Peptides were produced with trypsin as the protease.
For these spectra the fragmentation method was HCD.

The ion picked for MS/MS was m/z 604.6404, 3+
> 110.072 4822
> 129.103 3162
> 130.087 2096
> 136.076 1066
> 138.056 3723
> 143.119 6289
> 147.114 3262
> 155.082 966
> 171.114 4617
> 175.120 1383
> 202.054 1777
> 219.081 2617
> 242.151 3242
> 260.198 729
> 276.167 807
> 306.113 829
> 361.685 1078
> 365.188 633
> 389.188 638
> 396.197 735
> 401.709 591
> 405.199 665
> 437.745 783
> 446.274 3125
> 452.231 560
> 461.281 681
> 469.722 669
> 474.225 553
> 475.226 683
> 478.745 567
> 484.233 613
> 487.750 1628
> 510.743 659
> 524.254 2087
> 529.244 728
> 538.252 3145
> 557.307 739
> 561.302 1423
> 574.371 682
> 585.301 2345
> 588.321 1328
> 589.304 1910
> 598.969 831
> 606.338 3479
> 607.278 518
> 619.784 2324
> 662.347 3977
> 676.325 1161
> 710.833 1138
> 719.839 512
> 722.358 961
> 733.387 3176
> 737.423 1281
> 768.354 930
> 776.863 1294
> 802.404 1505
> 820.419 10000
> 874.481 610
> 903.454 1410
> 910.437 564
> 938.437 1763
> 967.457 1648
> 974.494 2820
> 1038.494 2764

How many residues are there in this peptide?
Peptide length = 15 residues.

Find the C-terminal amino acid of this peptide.
It is lysine (K).

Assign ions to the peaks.
y1+	147.114
y2+	260.198
y6+	737.423
y7+	874.481
y7++	437.745
b5+	585.301
b6+	722.358
b6++	361.685
b7++	405.199
b8+	938.437
b8++	469.722
b9++	538.252
b10++	619.784
b11++	676.325
b12++	719.839
b13++	776.863
y1-H2O+	129.103
y1-NH3+	130.087
b7-H2O++	396.197
b9-H2O++	529.244
b12-H2O++	710.833
b13-NH3++	768.354
a5+	557.307
a8+	910.437
precursor-NH3+++	598.969
imm(H)	110.072
imm(Y)	136.076

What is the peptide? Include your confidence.
RGEIEHSEHYLSNLK
Match confidence: 99%
Could also be: none
Likely co-fragmented peptide: AVAM(ox)SATDGLTR (2+), giving b2+ 171.114, y1+ 175.120, b3+ 242.151, y2+ 276.167, b4+ 389.188, y4+ 446.274, y5+ 561.302, y6+ 662.347, y7+ 733.387, y8+ 820.419, y9+ 967.457, y10+ 1038.494